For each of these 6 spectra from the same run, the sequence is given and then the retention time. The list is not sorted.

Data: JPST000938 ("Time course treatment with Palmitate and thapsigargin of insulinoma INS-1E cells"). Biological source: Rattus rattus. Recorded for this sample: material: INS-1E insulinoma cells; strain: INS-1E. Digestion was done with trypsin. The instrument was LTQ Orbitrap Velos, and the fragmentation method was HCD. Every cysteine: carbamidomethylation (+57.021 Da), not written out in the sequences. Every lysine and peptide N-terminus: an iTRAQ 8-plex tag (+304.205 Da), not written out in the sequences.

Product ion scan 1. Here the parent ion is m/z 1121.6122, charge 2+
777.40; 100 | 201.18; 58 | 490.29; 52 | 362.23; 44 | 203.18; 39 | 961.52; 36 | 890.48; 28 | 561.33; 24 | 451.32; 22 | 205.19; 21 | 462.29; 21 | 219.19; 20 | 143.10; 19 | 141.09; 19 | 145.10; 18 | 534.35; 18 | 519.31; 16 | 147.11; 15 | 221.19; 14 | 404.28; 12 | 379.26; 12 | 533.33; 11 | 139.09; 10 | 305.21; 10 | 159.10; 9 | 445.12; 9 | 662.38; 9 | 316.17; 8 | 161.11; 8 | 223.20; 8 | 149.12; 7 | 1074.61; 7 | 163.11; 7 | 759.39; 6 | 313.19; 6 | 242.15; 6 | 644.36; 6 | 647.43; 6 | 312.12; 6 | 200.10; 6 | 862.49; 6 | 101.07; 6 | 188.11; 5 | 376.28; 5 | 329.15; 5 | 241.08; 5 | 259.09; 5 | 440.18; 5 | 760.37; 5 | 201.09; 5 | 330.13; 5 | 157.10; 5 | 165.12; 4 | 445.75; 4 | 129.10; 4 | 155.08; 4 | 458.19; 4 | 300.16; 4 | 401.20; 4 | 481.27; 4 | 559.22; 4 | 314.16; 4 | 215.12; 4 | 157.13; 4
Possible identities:
1. GQATDIAIQAEEIM(ox)K: 99%
Peak assignments:
777.40; 100 (b5) | 201.18; 58 (none) | 490.29; 52 (b2) | 362.23; 44 (b1) | 203.18; 39 (none) | 961.52; 36 (b7) | 890.48; 28 (b6) | 561.33; 24 (b3) | 451.32; 22 (y1) | 205.19; 21 (none) | 462.29; 21 (a2) | 219.19; 20 (none) | 143.10; 19 (none) | 141.09; 19 (none) | 145.10; 18 (none) | 534.35; 18 (y2-64) | 519.31; 16 (none) | 147.11; 15 (none) | 221.19; 14 (none) | 404.28; 12 (none) | 379.26; 12 (none) | 533.33; 11 (a3) | 139.09; 10 (none) | 305.21; 10 (tag ion) | 159.10; 9 (none) | 445.12; 9 (none) | 662.38; 9 (b4) | 316.17; 8 (none) | 161.11; 8 (none) | 223.20; 8 (none) | 149.12; 7 (none) | 1074.61; 7 (b8) | 163.11; 7 (none) | 759.39; 6 (b5-18) | 313.19; 6 (internal AIQ) | 242.15; 6 (internal IQ) | 644.36; 6 (b4-18) | 647.43; 6 (y3-64) | 312.12; 6 (internal AEE-18) | 200.10; 6 (internal QA) | 862.49; 6 (a6) | 101.07; 6 (Imm-Q) | 188.11; 5 (none) | 376.28; 5 (none) | 329.15; 5 (internal QAE) | 241.08; 5 (internal EE-18) | 259.09; 5 (internal EE) | 440.18; 5 (none) | 760.37; 5 (b5-17) | 201.09; 5 (internal AE) | 330.13; 5 (internal AEE) | 157.10; 5 (none) | 165.12; 4 (none) | 445.75; 4 (none) | 129.10; 4 (none) | 155.08; 4 (none) | 458.19; 4 (internal QAEE) | 300.16; 4 (internal DIA) | 401.20; 4 (internal ATDI) | 481.27; 4 (none) | 559.22; 4 (none) | 314.16; 4 (none) | 215.12; 4 (none) | 157.13; 4 (none)
RT (min): 46.0

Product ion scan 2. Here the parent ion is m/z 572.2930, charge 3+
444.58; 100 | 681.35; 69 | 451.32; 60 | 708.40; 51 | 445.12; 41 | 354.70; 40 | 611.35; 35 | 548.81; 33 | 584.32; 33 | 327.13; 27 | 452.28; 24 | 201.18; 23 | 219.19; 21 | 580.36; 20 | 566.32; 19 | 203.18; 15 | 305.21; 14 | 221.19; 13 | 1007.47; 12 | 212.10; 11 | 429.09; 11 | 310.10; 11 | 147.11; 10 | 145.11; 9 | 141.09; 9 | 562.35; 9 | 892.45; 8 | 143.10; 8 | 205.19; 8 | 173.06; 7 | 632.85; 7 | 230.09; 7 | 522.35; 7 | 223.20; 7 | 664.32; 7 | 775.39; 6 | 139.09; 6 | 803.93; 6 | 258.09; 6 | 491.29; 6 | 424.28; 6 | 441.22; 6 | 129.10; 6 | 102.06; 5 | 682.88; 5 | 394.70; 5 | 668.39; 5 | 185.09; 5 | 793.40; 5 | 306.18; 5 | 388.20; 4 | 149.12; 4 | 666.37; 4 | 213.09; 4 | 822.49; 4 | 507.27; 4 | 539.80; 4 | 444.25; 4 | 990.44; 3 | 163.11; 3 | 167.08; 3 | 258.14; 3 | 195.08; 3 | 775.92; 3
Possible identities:
1. FNDPNDPCK: 99%
Peak assignments:
444.58; 100 (none) | 681.35; 69 (b3) | 451.32; 60 (y1) | 708.40; 51 (y3) | 445.12; 41 (none) | 354.70; 40 (y3^2+) | 611.35; 35 (y2) | 548.81; 33 (none) | 584.32; 33 (none) | 327.13; 27 (internal NDP) | 452.28; 24 (b1) | 201.18; 23 (none) | 219.19; 21 (none) | 580.36; 20 (none) | 566.32; 19 (b2) | 203.18; 15 (none) | 305.21; 14 (tag ion) | 221.19; 13 (none) | 1007.47; 12 (b6) | 212.10; 11 (none) | 429.09; 11 (none) | 310.10; 11 (none) | 147.11; 10 (none) | 145.11; 9 (none) | 141.09; 9 (none) | 562.35; 9 (none) | 892.45; 8 (b5) | 143.10; 8 (none) | 205.19; 8 (none) | 173.06; 7 (none) | 632.85; 7 (none) | 230.09; 7 (none) | 522.35; 7 (none) | 223.20; 7 (none) | 664.32; 7 (b3-17) | 775.39; 6 (none) | 139.09; 6 (none) | 803.93; 6 (none) | 258.09; 6 (none) | 491.29; 6 (none) | 424.28; 6 (a1) | 441.22; 6 (none) | 129.10; 6 (none) | 102.06; 5 (none) | 682.88; 5 (none) | 394.70; 5 (none) | 668.39; 5 (none) | 185.09; 5 (none) | 793.40; 5 (none) | 306.18; 5 (y2^2+) | 388.20; 4 (none) | 149.12; 4 (none) | 666.37; 4 (none) | 213.09; 4 (none) | 822.49; 4 (none) | 507.27; 4 (none) | 539.80; 4 (none) | 444.25; 4 (none) | 990.44; 3 (b6-17) | 163.11; 3 (none) | 167.08; 3 (none) | 258.14; 3 (none) | 195.08; 3 (none) | 775.92; 3 (none)
RT (min): 27.4

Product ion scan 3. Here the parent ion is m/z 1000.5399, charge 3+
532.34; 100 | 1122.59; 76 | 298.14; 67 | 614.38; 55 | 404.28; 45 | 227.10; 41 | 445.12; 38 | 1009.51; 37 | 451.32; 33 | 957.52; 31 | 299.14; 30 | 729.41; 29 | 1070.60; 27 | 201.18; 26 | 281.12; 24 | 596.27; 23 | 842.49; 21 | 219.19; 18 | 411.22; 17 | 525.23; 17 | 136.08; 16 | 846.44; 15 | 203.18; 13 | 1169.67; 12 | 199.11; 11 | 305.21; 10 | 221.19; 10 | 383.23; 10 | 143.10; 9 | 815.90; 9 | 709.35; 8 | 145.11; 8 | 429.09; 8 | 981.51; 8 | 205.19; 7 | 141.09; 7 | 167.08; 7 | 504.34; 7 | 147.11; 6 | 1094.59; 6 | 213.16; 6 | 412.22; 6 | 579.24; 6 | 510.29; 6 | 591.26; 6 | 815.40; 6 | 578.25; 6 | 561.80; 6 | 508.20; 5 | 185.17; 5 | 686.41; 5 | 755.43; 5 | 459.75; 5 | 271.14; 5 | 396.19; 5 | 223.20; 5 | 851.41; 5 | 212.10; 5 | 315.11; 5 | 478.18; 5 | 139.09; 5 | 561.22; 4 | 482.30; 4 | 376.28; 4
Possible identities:
1. VQPGCYLPSNPEAIVLDIDYK: 99%
Peak assignments:
532.34; 100 (b2) | 1122.59; 76 (b7) | 298.14; 67 (internal PEA) | 614.38; 55 (y2) | 404.28; 45 (b1) | 227.10; 41 (internal PE) | 445.12; 38 (none) | 1009.51; 37 (b6) | 451.32; 33 (y1) | 957.52; 31 (y5) | 299.14; 30 (internal PSN) | 729.41; 29 (y3) | 1070.60; 27 (y6) | 201.18; 26 (none) | 281.12; 24 (internal PSN-18) | 596.27; 23 (internal PSNPEA) | 842.49; 21 (y4) | 219.19; 18 (none) | 411.22; 17 (internal PEAI) | 525.23; 17 (internal PSNPE) | 136.08; 16 (Imm-Y) | 846.44; 15 (b5) | 203.18; 13 (none) | 1169.67; 12 (y7) | 199.11; 11 (internal PE-28) | 305.21; 10 (tag ion) | 221.19; 10 (none) | 383.23; 10 (none) | 143.10; 9 (none) | 815.90; 9 (none) | 709.35; 8 (none) | 145.11; 8 (none) | 429.09; 8 (none) | 981.51; 8 (a6) | 205.19; 7 (none) | 141.09; 7 (none) | 167.08; 7 (none) | 504.34; 7 (a2) | 147.11; 6 (none) | 1094.59; 6 (a7) | 213.16; 6 (internal IV) | 412.22; 6 (internal LPSN) | 579.24; 6 (none) | 510.29; 6 (internal PEAIV) | 591.26; 6 (internal PGCYL) | 815.40; 6 (none) | 578.25; 6 (none) | 561.80; 6 (none) | 508.20; 5 (none) | 185.17; 5 (internal IV-28) | 686.41; 5 (b4) | 755.43; 5 (none) | 459.75; 5 (none) | 271.14; 5 (none) | 396.19; 5 (internal PSNP) | 223.20; 5 (none) | 851.41; 5 (none) | 212.10; 5 (internal NP) | 315.11; 5 (internal PGC) | 478.18; 5 (internal PGCY) | 139.09; 5 (none) | 561.22; 4 (none) | 482.30; 4 (none) | 376.28; 4 (none)
RT (min): 60.9

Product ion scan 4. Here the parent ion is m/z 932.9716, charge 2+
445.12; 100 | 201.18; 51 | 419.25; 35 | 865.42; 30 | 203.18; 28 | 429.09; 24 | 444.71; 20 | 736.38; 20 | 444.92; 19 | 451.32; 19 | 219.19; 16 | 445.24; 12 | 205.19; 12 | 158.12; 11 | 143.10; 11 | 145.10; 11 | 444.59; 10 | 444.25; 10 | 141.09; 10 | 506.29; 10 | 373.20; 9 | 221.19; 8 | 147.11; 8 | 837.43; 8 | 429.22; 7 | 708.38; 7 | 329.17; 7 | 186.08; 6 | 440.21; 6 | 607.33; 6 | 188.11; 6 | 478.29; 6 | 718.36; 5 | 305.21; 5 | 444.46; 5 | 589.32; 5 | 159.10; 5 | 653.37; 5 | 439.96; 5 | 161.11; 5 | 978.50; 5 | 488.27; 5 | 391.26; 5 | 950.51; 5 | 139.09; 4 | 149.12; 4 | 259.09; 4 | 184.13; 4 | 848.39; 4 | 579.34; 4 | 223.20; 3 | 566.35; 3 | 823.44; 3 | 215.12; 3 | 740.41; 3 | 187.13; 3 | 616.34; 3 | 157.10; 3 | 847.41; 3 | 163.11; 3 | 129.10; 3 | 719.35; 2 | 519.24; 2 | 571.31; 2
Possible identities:
1. NSTEEIM(ox)SSDK: 99%
Peak assignments:
445.12; 100 (none) | 201.18; 51 (none) | 419.25; 35 (b1) | 865.42; 30 (b5) | 203.18; 28 (none) | 429.09; 24 (none) | 444.71; 20 (none) | 736.38; 20 (b4) | 444.92; 19 (none) | 451.32; 19 (y1) | 219.19; 16 (none) | 445.24; 12 (none) | 205.19; 12 (none) | 158.12; 11 (none) | 143.10; 11 (none) | 145.10; 11 (none) | 444.59; 10 (none) | 444.25; 10 (none) | 141.09; 10 (none) | 506.29; 10 (b2) | 373.20; 9 (none) | 221.19; 8 (none) | 147.11; 8 (none) | 837.43; 8 (a5) | 429.22; 7 (none) | 708.38; 7 (a4) | 329.17; 7 (none) | 186.08; 6 (none) | 440.21; 6 (none) | 607.33; 6 (b3) | 188.11; 6 (none) | 478.29; 6 (a2) | 718.36; 5 (b4-18) | 305.21; 5 (tag ion) | 444.46; 5 (none) | 589.32; 5 (b3-18) | 159.10; 5 (none) | 653.37; 5 (y3) | 439.96; 5 (none) | 161.11; 5 (none) | 978.50; 5 (b6) | 488.27; 5 (b2-18) | 391.26; 5 (a1) | 950.51; 5 (a6) | 139.09; 4 (none) | 149.12; 4 (none) | 259.09; 4 (none) | 184.13; 4 (none) | 848.39; 4 (b5-17) | 579.34; 4 (a3) | 223.20; 3 (none) | 566.35; 3 (y2) | 823.44; 3 (y5-64) | 215.12; 3 (none) | 740.41; 3 (y4) | 187.13; 3 (none) | 616.34; 3 (none) | 157.10; 3 (none) | 847.41; 3 (b5-18) | 163.11; 3 (none) | 129.10; 3 (none) | 719.35; 2 (b4-17) | 519.24; 2 (none) | 571.31; 2 (none)
RT (min): 15.3

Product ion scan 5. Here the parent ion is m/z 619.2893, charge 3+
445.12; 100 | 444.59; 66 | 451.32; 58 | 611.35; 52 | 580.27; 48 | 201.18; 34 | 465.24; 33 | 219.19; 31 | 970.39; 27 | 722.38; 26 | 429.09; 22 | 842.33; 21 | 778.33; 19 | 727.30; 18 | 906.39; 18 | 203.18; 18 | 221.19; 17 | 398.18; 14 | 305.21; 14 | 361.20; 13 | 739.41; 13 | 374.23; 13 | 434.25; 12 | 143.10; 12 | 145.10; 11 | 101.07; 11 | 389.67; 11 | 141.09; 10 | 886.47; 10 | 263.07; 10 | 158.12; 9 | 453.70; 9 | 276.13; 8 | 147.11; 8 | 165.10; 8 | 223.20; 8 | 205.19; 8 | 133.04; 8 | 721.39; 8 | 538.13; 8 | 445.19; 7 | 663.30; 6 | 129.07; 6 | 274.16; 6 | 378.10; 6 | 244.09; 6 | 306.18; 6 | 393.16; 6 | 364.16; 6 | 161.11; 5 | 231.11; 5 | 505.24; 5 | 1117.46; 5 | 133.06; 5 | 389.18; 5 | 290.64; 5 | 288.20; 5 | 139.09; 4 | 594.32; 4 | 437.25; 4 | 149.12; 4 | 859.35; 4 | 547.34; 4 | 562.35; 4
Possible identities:
1. CDM(ox)DQFQCK: 99%
Peak assignments:
445.12; 100 (none) | 444.59; 66 (none) | 451.32; 58 (y1) | 611.35; 52 (y2) | 580.27; 48 (b2) | 201.18; 34 (none) | 465.24; 33 (b1) | 219.19; 31 (none) | 970.39; 27 (b5) | 722.38; 26 (y3-17) | 429.09; 22 (none) | 842.33; 21 (b4) | 778.33; 19 (b4-64) | 727.30; 18 (b3) | 906.39; 18 (b5-64) | 203.18; 18 (none) | 221.19; 17 (none) | 398.18; 14 (none) | 305.21; 14 (tag ion) | 361.20; 13 (none) | 739.41; 13 (y3) | 374.23; 13 (none) | 434.25; 12 (none) | 143.10; 12 (none) | 145.10; 11 (none) | 101.07; 11 (Imm-Q) | 389.67; 11 (none) | 141.09; 10 (none) | 886.47; 10 (y4) | 263.07; 10 (none) | 158.12; 9 (none) | 453.70; 9 (none) | 276.13; 8 (none) | 147.11; 8 (none) | 165.10; 8 (none) | 223.20; 8 (none) | 205.19; 8 (none) | 133.04; 8 (Imm-C(cam)) | 721.39; 8 (y3-18) | 538.13; 8 (none) | 445.19; 7 (none) | 663.30; 6 (b3-64) | 129.07; 6 (none) | 274.16; 6 (none) | 378.10; 6 (internal DM(ox)D) | 244.09; 6 (none) | 306.18; 6 (y2^2+) | 393.16; 6 (none) | 364.16; 6 (none) | 161.11; 5 (none) | 231.11; 5 (none) | 505.24; 5 (none) | 1117.46; 5 (b6) | 133.06; 5 (none) | 389.18; 5 (none) | 290.64; 5 (none) | 288.20; 5 (none) | 139.09; 4 (none) | 594.32; 4 (y2-17) | 437.25; 4 (a1) | 149.12; 4 (none) | 859.35; 4 (none) | 547.34; 4 (none) | 562.35; 4 (none)
RT (min): 21.1

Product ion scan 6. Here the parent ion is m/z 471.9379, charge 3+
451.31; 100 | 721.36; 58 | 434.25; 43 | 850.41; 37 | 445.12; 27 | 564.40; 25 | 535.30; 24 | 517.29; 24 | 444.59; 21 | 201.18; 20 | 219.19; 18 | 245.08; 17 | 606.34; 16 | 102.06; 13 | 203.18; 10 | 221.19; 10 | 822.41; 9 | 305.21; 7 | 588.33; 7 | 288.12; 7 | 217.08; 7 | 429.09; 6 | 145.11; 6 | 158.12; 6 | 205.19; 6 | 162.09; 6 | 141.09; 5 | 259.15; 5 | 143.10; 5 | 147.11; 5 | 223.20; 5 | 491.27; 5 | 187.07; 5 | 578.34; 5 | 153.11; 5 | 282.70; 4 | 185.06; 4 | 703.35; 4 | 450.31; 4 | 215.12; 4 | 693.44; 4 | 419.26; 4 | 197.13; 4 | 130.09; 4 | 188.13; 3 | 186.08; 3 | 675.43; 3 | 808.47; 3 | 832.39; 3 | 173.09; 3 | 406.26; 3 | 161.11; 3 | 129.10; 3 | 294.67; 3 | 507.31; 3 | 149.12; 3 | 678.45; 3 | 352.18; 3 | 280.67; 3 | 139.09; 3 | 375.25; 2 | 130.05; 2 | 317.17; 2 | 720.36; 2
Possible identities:
1. ETADELK: 99%
Peak assignments:
451.31; 100 (y1) | 721.36; 58 (b4) | 434.25; 43 (b1) | 850.41; 37 (b5) | 445.12; 27 (none) | 564.40; 25 (y2) | 535.30; 24 (b2) | 517.29; 24 (b2-18) | 444.59; 21 (none) | 201.18; 20 (none) | 219.19; 18 (none) | 245.08; 17 (internal DE) | 606.34; 16 (b3) | 102.06; 13 (Imm-E) | 203.18; 10 (none) | 221.19; 10 (none) | 822.41; 9 (a5) | 305.21; 7 (tag ion) | 588.33; 7 (b3-18) | 288.12; 7 (internal TAD) | 217.08; 7 (internal DE-28) | 429.09; 6 (none) | 145.11; 6 (none) | 158.12; 6 (none) | 205.19; 6 (none) | 162.09; 6 (none) | 141.09; 5 (none) | 259.15; 5 (none) | 143.10; 5 (none) | 147.11; 5 (none) | 223.20; 5 (none) | 491.27; 5 (none) | 187.07; 5 (internal AD) | 578.34; 5 (a3) | 153.11; 5 (none) | 282.70; 4 (y2^2+) | 185.06; 4 (none) | 703.35; 4 (b4-18) | 450.31; 4 (none) | 215.12; 4 (none) | 693.44; 4 (y3) | 419.26; 4 (none) | 197.13; 4 (none) | 130.09; 4 (none) | 188.13; 3 (none) | 186.08; 3 (none) | 675.43; 3 (y3-18) | 808.47; 3 (y4) | 832.39; 3 (b5-18) | 173.09; 3 (internal TA) | 406.26; 3 (a1) | 161.11; 3 (none) | 129.10; 3 (none) | 294.67; 3 (none) | 507.31; 3 (a2) | 149.12; 3 (none) | 678.45; 3 (none) | 352.18; 3 (none) | 280.67; 3 (none) | 139.09; 3 (none) | 375.25; 2 (none) | 130.05; 2 (none) | 317.17; 2 (none) | 720.36; 2 (none)
RT (min): 21.0